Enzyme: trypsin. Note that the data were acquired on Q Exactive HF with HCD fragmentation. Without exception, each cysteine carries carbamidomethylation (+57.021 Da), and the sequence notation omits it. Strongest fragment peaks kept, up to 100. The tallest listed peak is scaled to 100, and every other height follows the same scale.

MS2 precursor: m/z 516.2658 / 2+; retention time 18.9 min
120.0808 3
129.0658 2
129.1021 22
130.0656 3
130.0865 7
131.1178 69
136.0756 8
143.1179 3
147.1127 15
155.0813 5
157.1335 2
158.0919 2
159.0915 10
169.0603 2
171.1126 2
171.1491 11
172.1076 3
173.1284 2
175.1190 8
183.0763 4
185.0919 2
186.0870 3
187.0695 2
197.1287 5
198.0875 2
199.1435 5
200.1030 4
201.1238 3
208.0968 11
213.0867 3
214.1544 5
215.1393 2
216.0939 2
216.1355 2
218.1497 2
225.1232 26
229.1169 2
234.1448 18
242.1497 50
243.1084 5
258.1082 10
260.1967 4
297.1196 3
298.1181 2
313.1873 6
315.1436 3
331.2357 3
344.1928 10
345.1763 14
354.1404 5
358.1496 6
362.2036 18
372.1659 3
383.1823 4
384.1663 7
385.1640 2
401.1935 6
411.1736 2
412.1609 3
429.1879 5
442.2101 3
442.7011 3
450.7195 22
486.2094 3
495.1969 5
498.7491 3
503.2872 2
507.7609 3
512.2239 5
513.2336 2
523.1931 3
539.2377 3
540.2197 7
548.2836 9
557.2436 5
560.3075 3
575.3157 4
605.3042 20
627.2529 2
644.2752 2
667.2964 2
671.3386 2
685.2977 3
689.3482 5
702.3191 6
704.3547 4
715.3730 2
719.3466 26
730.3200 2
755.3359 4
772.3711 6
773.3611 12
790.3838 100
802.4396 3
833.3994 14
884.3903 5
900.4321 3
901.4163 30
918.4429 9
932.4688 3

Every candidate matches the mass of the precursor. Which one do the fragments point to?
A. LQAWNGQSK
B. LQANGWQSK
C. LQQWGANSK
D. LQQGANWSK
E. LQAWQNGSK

B
b and y ions with a match: 8 for A, 10 for B, 5 for C, 6 for D and 7 for E.

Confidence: high
Peak annotations:
mz,ion
147.1127,y1
234.1448,y2
362.2036,y3
548.2836,y4
605.3042,y5
719.3466,y6
790.3838,y7
918.4429,y8
242.1497,b2
313.1873,b3
129.1021,y1-18
130.0865,y1-17
216.1355,y2-18
344.1928,y3-18
345.1763,y3-17
702.3191,y6-17
772.3711,y7-18
773.3611,y7-17
900.4321,y8-18
901.4163,y8-17
450.7195,y8-18^2+
225.1232,b2-17
214.1544,a2
158.0919,int. AN-28
172.1076,int. QA-28
186.0870,int. AN
200.1030,int. QA
243.1084,int. ANG
315.1436,int. WQ
358.1496,int. NGW
372.1659,int. GWQ
429.1879,int. ANGW
486.2094,int. NGWQ
159.0915,immonium W